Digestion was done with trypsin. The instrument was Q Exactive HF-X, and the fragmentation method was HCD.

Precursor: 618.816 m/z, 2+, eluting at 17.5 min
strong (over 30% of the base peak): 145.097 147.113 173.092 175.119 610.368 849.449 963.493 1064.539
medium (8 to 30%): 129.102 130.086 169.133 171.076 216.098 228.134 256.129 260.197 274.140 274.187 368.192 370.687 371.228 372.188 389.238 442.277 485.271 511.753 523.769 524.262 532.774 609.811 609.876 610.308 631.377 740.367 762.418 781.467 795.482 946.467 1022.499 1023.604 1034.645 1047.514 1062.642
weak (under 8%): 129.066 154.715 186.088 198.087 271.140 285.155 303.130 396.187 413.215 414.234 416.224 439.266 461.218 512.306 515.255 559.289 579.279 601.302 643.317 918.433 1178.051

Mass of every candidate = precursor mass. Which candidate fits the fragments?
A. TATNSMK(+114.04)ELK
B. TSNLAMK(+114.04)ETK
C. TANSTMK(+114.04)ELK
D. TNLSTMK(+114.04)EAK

Answer: A

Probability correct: 99%
Explained peaks: y1-H2O at 129.102; y1-NH3 at 130.086; a2 at 145.097; y1 at 147.113; b2 at 173.092; int(TN-H2O) at 198.087; int(TN) at 216.098; b3-H2O at 256.129; y2 at 260.197; b3 at 274.140; int(TNS) at 303.130; y3-H2O at 371.228; int(K(+114.04)E) at 372.188; y3 at 389.238; y6-H2O^2 at 416.224; int(SMK(+114.04)) at 461.218; int(K(+114.04)EL) at 485.271; y8-H2O^2 at 523.769; y8-NH3^2 at 524.262; y8^2 at 532.774; y9-H2O^2 at 559.289; precursor-H2O^2 at 609.811; precursor-NH3^2 at 610.308; y4 at 631.377; y5 at 762.418; y6 at 849.449; y7-NH3 at 946.467; y7 at 963.493; y8-NH3 at 1047.514; y8 at 1064.539